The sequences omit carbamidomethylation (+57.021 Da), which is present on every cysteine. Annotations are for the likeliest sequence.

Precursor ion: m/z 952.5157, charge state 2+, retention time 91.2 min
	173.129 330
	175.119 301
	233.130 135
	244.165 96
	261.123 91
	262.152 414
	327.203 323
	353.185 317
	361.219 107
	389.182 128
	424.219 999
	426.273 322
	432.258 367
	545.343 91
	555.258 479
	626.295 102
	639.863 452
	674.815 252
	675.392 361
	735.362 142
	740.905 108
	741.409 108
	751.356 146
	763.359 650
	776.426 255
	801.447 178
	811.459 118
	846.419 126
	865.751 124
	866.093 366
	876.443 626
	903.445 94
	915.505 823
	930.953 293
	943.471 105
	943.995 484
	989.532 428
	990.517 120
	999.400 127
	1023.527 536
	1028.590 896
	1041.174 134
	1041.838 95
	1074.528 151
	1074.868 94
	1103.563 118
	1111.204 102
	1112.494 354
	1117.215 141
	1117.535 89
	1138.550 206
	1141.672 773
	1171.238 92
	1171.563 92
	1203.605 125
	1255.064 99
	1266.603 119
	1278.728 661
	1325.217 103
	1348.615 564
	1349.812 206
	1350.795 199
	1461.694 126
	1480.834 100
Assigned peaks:
y(1) 175.119
y(2) 262.152
y(3) 361.219
y(4) 432.258
y(5) 545.343
y(7) 801.447
y(8) 915.505
y(9) 1028.590
y(10) 1141.672
y(11) 1278.728
y(11)(2+) 639.863
y(12)(2+) 675.392
y(13) 1480.834
y(13)(2+) 740.905
y(14)(2+) 776.426
b(3) 353.185
b(4) 424.219
b(5) 555.258
b(6) 626.295
b(7) 763.359
b(8) 876.443
b(9) 989.532
b(10) 1103.563
a(7) 735.362
precursor-NH3(2+) 943.995
y(13)(2+)+i 741.409
Leading candidate: [Gln->pyro-Glu]-QQIAMAHLINQQIAVSR
P(correct): 0.99
Close rivals: -
Precursor mass error: +3.7 ppm
Explained intensity: 60%
Backbone bonds with an ion: 13 of 16
From protein: DNA-binding protein SATB2 (SATB2, Q9UPW6)
Species: Homo sapiens
Stretches of unproven order: Q1-I3

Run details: The sample under study is from Homo sapiens. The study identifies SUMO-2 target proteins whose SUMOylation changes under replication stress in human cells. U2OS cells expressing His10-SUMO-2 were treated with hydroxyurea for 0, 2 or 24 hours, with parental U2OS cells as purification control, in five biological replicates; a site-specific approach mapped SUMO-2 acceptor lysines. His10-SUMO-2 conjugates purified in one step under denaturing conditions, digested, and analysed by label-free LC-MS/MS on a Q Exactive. Conditions of this sample: strain: U2OS; treatment: untreated; time: 0 h; extract: His10-SUMO-2 conjugate purification (denaturing). enzyme=trypsin. Fragmentation = HCD.